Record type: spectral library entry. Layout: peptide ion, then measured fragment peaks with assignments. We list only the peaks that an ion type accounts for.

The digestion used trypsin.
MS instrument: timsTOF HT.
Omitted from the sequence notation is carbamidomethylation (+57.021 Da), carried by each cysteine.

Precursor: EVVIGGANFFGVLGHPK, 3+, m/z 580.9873
438.247	12	y(4)
551.333	56	y(5)
558.301	10	y(10)^2
558.802	13	y(10)^2+i
622.334	10	y(12)^2
642.328	10	y(13)-17^2
650.398	8	y(6)
650.843	95	y(13)^2
707.394	16	y(14)^2
707.421	100	y(7)
740.393	8	b(8)
756.919	25	y(15)^2
854.487	60	y(8)
887.465	9	b(9)
1001.557	13	y(9)
1413.769	80	y(14)
1495.812	11	y(15)-17
P(correct): 0.99